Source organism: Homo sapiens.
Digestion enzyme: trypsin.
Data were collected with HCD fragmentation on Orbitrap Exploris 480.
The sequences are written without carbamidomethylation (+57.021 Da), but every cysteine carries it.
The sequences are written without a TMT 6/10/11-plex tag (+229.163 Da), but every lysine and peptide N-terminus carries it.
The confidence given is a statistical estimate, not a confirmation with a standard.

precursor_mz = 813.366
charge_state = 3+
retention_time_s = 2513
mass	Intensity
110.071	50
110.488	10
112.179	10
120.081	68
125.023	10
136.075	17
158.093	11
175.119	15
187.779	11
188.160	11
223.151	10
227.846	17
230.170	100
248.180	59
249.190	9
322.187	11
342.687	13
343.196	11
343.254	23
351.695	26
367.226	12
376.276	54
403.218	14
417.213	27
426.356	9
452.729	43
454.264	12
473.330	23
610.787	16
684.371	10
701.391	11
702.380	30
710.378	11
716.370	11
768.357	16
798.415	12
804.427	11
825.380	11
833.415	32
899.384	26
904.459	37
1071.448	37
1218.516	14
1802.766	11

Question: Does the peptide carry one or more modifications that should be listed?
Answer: None.

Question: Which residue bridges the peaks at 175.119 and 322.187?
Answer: The residue mass of phenylalanine (F) is 147.068, which matches the gap of 147.068.

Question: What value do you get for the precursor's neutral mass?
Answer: From (m/z − 1.00728) × 3 we get 2437.076 Da.

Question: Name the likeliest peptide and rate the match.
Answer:
1. HSFTMAMNAFGDMTSEEFR | 0.99

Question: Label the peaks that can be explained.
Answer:
whole tag	230.170
imm. F	120.081
imm. H	110.071
b6^2	452.729
b6	904.459
y9	1071.448
b5	833.415
b4	702.380
b5^2	417.213
y7	899.384
b4^2	351.695
y6	768.357
b9^2	610.787
y1	175.119
y10	1218.516
b4-18^2	342.687
b1	367.226
b2	454.264
y2	322.187
y1-17	158.093
b4-18	684.371